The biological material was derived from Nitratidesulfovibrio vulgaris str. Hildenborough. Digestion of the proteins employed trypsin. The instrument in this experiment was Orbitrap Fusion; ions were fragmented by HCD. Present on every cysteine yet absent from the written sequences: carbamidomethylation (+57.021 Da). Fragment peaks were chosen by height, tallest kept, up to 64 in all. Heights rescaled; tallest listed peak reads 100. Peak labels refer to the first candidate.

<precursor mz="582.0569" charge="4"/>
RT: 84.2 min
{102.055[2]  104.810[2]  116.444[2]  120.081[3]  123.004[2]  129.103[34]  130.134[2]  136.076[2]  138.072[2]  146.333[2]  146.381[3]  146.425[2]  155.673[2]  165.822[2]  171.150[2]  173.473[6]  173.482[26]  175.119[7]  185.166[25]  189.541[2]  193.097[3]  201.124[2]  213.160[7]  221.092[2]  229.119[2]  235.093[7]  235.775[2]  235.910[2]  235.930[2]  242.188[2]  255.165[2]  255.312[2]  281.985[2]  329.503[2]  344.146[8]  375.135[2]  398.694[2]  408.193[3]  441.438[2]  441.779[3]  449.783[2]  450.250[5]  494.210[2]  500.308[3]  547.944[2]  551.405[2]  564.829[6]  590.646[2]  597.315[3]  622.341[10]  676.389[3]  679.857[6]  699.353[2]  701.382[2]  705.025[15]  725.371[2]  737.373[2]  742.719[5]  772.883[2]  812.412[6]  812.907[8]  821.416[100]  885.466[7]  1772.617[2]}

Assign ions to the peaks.
821.42 -> y15^2 | 185.17 -> a2 | 705.03 -> y19^3 | 622.34 -> y11^2 | 812.91 -> y15-17^2 | 344.15 -> int. LDD | 885.47 -> y16^2 | 213.16 -> b2 | 175.12 -> y1 | 564.83 -> y10^2 | 812.41 -> y15-18^2 | 679.86 -> y12^2 | 742.72 -> y20^3 | 500.31 -> y9^2 | 737.37 -> y13^2 | 590.65 -> y16^3 | 547.94 -> y15^3 | 201.12 -> int. LD-28 | 242.19 -> int. IK | 772.88 -> y14^2 | 102.06 -> imm E | 229.12 -> int. LD | 449.78 -> y8^2

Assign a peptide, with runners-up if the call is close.
VLDDIKPADDDETAGVNIIRR (99%)
Probable second peptide in the scan: MENFIEEQQFFAGR, charge 3, m/z 582.60; its peaks: 375.14 -> b3 | 450.25 -> y4 | 597.32 -> y5 | 725.37 -> y6